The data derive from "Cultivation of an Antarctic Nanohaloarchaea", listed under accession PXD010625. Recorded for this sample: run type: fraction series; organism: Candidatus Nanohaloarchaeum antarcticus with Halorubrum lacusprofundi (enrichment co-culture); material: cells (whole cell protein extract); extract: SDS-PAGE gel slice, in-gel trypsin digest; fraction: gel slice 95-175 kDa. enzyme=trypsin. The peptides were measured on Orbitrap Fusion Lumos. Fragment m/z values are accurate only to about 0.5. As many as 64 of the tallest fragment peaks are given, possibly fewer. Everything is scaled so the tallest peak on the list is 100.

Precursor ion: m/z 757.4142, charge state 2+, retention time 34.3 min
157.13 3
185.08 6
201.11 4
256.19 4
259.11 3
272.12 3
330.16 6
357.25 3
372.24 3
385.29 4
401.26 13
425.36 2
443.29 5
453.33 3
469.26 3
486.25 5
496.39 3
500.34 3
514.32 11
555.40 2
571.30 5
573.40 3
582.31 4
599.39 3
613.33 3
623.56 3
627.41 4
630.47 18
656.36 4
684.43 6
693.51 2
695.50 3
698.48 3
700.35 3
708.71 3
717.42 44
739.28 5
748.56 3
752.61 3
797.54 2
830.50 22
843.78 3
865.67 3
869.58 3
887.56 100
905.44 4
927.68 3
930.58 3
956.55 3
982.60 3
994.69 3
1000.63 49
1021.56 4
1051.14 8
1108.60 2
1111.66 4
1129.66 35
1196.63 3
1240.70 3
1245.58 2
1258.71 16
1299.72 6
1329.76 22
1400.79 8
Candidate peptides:
- IAAEELGLSGGDIIR | high, 99%
Chemical formula: C65H112N18O23 | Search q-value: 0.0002 | Neutral mass: 1512.814 Da | Order taken from the database: G11-D12, I13-R15
Fragment assignments:
401.26  y3+
573.40  y5+
630.47  y6+
717.42  y7+
830.50  y8+
887.56  y9+
1000.63  y10+
1129.66  y11+
1258.71  y12+
1329.76  y13+
1400.79  y14+
185.08  b2+
256.19  b3+
385.29  b4+
514.32  b5+
627.41  b6+
684.43  b7+
797.54  b8+
555.40  y5-H2O+
613.33  y6-NH3+
700.35  y7-NH3+
869.58  y9-H2O+
982.60  y10-H2O+
1111.66  y11-H2O+
1240.70  y12-H2O+
496.39  b5-H2O+
357.25  a4+
486.25  a5+
599.39  a6+
748.56  precursor-H2O++